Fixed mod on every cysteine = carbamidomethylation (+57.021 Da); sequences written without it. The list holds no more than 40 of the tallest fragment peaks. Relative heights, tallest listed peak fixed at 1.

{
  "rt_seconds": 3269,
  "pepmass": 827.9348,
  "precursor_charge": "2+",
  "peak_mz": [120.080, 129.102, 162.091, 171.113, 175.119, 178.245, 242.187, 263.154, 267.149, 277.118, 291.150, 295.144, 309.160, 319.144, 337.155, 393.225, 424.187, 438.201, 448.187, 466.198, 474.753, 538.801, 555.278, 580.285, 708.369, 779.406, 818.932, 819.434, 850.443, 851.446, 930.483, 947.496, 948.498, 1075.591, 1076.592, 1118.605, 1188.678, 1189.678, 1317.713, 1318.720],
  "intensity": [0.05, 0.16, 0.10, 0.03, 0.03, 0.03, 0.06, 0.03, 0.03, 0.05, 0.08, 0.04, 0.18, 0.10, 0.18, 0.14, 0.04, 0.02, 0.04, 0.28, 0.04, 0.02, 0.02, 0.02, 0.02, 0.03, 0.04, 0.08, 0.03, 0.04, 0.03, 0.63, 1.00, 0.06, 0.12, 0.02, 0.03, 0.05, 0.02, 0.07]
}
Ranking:
- (carb)-FFELKPAATVDAFR	medium
Observed mass: 1653.855 Da
Interpreted peaks:
175.119  y(1) +R
393.225  y(3) +AF
779.406  y(7)
850.443  y(8) +A
1075.591  y(10) +KP
1188.678  y(11) +L
1317.713  y(12) +E
580.285  b(4)
708.369  b(5) +K
947.496  b(8) +PAA
930.483  b(8)-NH3
818.932  precursor-H2O 2+
555.278  internal PAATVD
120.080  F immonium
819.434  precursor-H2O 2+ M+1

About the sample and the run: The sample was taken from Prevotella intermedia ATCC 25611 = DSM 20706. The peptides come from proteins digested with trypsin. Source instrument: Orbitrap Fusion Lumos.